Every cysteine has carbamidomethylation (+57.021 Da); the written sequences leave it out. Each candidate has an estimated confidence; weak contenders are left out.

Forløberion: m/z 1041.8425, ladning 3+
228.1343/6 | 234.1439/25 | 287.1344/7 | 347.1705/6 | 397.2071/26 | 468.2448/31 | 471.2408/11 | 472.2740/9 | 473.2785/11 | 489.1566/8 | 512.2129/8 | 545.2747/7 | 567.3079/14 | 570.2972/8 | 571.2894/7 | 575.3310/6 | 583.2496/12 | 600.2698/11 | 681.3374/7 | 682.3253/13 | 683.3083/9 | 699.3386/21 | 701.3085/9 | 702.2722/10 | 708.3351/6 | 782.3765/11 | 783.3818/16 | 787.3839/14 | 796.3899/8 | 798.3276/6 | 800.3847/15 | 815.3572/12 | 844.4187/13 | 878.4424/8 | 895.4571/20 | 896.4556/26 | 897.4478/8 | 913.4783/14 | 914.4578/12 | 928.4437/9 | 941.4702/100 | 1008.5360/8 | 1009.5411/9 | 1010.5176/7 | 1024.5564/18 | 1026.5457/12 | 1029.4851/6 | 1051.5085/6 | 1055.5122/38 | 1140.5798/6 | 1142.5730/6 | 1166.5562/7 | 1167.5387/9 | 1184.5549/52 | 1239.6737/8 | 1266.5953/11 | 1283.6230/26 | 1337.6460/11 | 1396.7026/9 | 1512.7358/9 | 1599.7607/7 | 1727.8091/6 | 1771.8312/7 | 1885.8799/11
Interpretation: GSAAQNAVTIINVNGDSDLVENPGGYVAYSK
Confidence: 99%
Modified residues: none
Monoisotopic mass: 3122.5156 Da
Error: -3.2 ppm
Cleavages seen: 19 of 30
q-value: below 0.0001
Observed mass: 3122.506 Da
Annotated peaks:
228.1343/6 [internal IN] | 234.1439/25 [y_2+] | 287.1344/7 [b_4+] | 347.1705/6 [?] | 397.2071/26 [y_3+] | 468.2448/31 [y_4+] | 471.2408/11 [y_9++] | 472.2740/9 [?] | 473.2785/11 [?] | 489.1566/8 [?] | 512.2129/8 [b_6-NH3+] | 545.2747/7 [?] | 567.3079/14 [y_5+] | 570.2972/8 [?] | 571.2894/7 [?] | 575.3310/6 [?] | 583.2496/12 [b_7-NH3+] | 600.2698/11 [b_7+] | 681.3374/7 [b_8-H2O+] | 682.3253/13 [?] | 683.3083/9 [?] | 699.3386/21 [b_8+] | 701.3085/9 [?] | 702.2722/10 [?] | 708.3351/6 [?] | 782.3765/11 [b_9-H2O+] | 783.3818/16 [?] | 787.3839/14 [y_7+] | 796.3899/8 [?] | 798.3276/6 [?] | 800.3847/15 [b_9+] | 815.3572/12 [?] | 844.4187/13 [y_8+] | 878.4424/8 [?] | 895.4571/20 [b_10-H2O+] | 896.4556/26 [b_10-NH3+] | 897.4478/8 [?] | 913.4783/14 [b_10+] | 914.4578/12 [?] | 928.4437/9 [?] | 941.4702/100 [y_9+] | 1008.5360/8 [b_11-H2O+] | 1009.5411/9 [b_11-NH3+] | 1010.5176/7 [?] | 1024.5564/18 [?] | 1026.5457/12 [b_11+] | 1029.4851/6 [?] | 1051.5085/6 [?] | 1055.5122/38 [y_10+] | 1140.5798/6 [b_12+] | 1142.5730/6 [?] | 1166.5562/7 [y_11-H2O+] | 1167.5387/9 [y_11-NH3+] | 1184.5549/52 [y_11+] | 1239.6737/8 [b_13+] | 1266.5953/11 [y_12-NH3+] | 1283.6230/26 [y_12+] | 1337.6460/11 [?] | 1396.7026/9 [y_13+] | 1512.7358/9 [?] | 1599.7607/7 [?] | 1727.8091/6 [b_18+] | 1771.8312/7 [?] | 1885.8799/11 [?]

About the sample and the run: Taxonomy: Cricetulus griseus. The sample: strain: CHO-K1 (monoclonal antibody producing); material: cells; medium: SFM-II; treatment: temperature shift to 31 °C. The digestion used trypsin. Instrument used: Orbitrap Eclipse. Fragmentation used: HCD.